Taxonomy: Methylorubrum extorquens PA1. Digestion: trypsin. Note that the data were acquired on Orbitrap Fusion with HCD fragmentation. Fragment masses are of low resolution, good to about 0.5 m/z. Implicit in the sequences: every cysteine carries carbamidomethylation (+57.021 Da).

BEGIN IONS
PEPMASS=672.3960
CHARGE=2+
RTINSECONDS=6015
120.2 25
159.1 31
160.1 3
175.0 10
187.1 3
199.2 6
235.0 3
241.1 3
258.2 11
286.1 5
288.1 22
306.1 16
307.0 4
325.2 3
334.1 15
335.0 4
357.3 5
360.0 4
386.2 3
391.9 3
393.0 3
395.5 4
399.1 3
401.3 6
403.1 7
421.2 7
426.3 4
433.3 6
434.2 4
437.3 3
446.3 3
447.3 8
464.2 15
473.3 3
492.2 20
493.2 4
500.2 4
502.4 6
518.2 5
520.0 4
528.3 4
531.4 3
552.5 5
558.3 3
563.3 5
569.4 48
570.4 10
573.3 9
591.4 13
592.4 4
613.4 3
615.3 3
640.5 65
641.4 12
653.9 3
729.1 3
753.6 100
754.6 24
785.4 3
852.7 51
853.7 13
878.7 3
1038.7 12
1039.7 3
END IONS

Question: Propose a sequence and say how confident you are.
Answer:
1. ASFWVIAPLLAR	0.99

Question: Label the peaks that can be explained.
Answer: 753.6 (y7), 640.5 (y6), 852.7 (y8), 569.4 (y5), 120.2 (imm. F), 754.6 (y7 M+1), 288.1 (b3-H2O), 492.2 (b4), 306.1 (b3), 464.2 (a4), 853.7 (y8 M+1), 591.4 (b5), 641.4 (y6 M+1), 1038.7 (y9), 175.0 (y1), 570.4 (y5 M+1), 573.3 (b5-H2O), 563.3 (a5), 552.5 (y5-NH3), 493.2 (b4 M+1), 592.4 (b5 M+1), 520.0 (y9 2+), 1039.7 (y9 M+1)

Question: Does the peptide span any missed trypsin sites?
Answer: None.

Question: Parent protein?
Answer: UDP-N-acetylglucosamine 1-carboxyvinyltransferase (murA, A9W480), residues 103 to 114.